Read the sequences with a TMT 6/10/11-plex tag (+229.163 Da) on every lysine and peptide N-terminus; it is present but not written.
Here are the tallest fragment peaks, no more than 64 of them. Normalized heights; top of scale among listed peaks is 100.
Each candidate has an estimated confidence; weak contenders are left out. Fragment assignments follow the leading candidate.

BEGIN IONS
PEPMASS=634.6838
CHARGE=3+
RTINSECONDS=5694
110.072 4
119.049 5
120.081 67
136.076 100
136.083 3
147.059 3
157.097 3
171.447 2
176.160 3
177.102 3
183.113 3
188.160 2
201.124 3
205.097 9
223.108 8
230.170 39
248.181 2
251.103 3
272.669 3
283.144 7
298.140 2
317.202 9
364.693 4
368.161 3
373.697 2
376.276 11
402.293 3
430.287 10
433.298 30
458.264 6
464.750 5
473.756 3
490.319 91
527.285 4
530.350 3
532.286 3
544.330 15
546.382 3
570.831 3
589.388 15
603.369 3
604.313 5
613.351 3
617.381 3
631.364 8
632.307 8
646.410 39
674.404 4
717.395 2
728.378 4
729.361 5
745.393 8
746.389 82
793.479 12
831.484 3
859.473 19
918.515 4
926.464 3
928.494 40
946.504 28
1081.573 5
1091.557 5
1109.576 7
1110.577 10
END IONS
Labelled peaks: 120.08 -> immonium F, 136.08 -> immonium Y, 157.10 -> GV internal, 177.10 -> FG-CO internal, 183.11 -> IS-H2O internal, 201.12 -> IS internal, 205.10 -> FG internal, 223.11 -> SY-CO internal, 230.17 -> cleaved tag, 251.10 -> SY internal, 317.20 -> b1, 368.16 -> YFG internal, 376.28 -> y1, 402.29 -> a2, 430.29 -> b2, 433.30 -> y2, 490.32 -> y3, 544.33 -> b3, 589.39 -> y4, 603.37 -> a4, 613.35 -> b4-H2O, 631.36 -> b4, 646.41 -> y5, 728.38 -> b5-H2O, 729.36 -> b5-NH3, 746.39 -> b5, 793.48 -> y6, 831.48 -> a6, 859.47 -> b6, 918.52 -> a7, 928.49 -> b7-H2O, 946.50 -> b7, 1081.57 -> a8, 1091.56 -> b8-H2O, 1109.58 -> b8
Putative IDs:
- SLNSDISYFGVGGK (confidence 0.99)
Molecular formula: C80[13C]8H138N18[15N]2O26
Monoisotopic mass: 1901.0300 Da
Explained intensity: 86%
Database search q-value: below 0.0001
From protein: Structural maintenance of chromosomes flexible hinge domain-containing protein 1 (SMCHD1, A6NHR9)
Location: 227-240
Neutral mass: 1901.030 Da

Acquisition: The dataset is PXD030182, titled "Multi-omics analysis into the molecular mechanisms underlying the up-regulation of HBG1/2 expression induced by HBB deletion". The sample analysed here came from Homo sapiens. FASP trypsin digestion, 6-plex TMT labelling, HPLC peptide fractionation, TiO2 phosphopeptide enrichment; nano-LC (EASY-nLC 1000) C18 gradient with formic acid/acetonitrile, Orbitrap Exploris 480, DDA top-15 HCD. The sample: strain: HUDEP2; material: cells; mixed conditions: wild type and HBB knockout. The enzyme used for digestion was trypsin. For these spectra the fragmentation method was HCD.